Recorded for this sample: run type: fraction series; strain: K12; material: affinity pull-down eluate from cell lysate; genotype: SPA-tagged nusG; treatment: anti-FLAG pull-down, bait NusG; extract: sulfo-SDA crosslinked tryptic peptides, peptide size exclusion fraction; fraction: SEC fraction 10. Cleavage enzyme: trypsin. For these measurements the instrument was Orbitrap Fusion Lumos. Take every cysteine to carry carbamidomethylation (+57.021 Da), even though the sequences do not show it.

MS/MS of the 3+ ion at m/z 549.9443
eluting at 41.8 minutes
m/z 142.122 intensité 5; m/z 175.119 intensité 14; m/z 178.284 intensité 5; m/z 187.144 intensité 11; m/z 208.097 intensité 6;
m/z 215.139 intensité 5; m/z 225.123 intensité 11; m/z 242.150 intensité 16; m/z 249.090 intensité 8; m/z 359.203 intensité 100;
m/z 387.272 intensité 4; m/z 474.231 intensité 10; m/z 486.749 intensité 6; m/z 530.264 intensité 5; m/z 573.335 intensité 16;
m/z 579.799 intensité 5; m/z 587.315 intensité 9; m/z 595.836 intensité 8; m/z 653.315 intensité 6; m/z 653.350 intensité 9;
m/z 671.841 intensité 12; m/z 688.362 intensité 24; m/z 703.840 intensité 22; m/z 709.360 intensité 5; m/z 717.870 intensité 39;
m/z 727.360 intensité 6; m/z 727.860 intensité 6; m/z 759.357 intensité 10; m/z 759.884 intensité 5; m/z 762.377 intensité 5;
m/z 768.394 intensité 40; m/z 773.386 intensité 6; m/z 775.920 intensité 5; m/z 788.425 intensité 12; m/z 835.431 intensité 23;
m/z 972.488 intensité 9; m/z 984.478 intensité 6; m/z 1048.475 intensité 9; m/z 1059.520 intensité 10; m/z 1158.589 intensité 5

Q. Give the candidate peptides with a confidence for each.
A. {"LQTM[Oxidation]VSHFTIDPSR": 0.99}

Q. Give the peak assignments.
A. 175.119 is y1+, 187.144 is TI-CO internal, 215.139 is TI internal, 225.123 is b2-NH3+, 242.150 is b2+, 249.090 is TM[Oxidation] internal, 359.203 is y3+, 474.231 is y4+, 486.749 is y8++, 530.264 is y9++, 579.799 is y10++, 587.315 is y5+, 653.315 is y11++, 671.841 is y12-CH4SO++, 688.362 is y6+, 703.840 is y12++, 759.357 is y13-NH3++, 835.431 is y7+, 972.488 is y8+, 1059.520 is y9+, 1158.589 is y10+